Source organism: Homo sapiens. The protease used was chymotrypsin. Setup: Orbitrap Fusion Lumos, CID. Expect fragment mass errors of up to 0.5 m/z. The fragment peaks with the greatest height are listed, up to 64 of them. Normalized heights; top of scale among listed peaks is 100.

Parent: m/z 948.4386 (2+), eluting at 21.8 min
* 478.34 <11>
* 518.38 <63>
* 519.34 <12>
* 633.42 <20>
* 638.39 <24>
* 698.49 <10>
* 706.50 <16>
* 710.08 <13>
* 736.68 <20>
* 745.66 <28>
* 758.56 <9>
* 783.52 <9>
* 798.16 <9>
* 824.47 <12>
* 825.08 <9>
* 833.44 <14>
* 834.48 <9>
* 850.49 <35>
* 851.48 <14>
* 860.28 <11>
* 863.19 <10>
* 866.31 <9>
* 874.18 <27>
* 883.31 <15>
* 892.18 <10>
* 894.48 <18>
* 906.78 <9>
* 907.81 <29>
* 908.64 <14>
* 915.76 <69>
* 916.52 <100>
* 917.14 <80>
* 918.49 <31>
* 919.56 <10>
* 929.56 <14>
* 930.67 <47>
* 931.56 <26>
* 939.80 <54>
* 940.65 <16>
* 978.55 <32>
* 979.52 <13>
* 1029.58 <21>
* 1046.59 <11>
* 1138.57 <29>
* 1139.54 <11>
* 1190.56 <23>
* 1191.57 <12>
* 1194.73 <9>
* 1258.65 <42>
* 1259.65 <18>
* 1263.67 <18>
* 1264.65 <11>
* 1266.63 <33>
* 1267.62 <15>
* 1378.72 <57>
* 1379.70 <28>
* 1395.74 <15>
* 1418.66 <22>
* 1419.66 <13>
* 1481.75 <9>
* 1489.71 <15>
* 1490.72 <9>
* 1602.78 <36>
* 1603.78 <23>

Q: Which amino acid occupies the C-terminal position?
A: The residue is methionine (M).

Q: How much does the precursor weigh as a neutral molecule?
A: 1894.863 Da, which is the difference m/z − 1.00728 multiplied by 2.

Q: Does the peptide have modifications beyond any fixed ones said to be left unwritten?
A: Yes. Mods: oxidation on M17.

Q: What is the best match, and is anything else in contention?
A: NGTLDHPDQPDLDAIKM(ox)
Certainty: 99%

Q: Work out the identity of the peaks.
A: 478.34 -> y4, 706.50 -> y6, 918.49 -> y8, 1046.59 -> y9, 1258.65 -> y11, 1395.74 -> y12, 698.49 -> y12²⁺, 863.19 -> y15²⁺, 638.39 -> b6, 850.49 -> b8, 978.55 -> b9, 1190.56 -> b11, 1418.66 -> b13, 1489.71 -> b14, 1602.78 -> b15, 1029.58 -> y9-NH3, 1378.72 -> y12-NH3, 833.44 -> b8-NH3, 939.80 -> precursor-H2O²⁺, 834.48 -> b8-NH3+i, 851.48 -> b8+i, 919.56 -> y8+i, 979.52 -> b9+i, 1191.57 -> b11+i, 1259.65 -> y11+i, 1379.70 -> y12-NH3+i, 1419.66 -> b13+i, 1490.72 -> b14+i, 1603.78 -> b15+i

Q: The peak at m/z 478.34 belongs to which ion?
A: m/z 478.34 corresponds to y4, i.e. the last 4 residues (AIKM), charge 1+.

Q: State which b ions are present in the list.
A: b6, b8, b9, b11, b13, b14 and b15.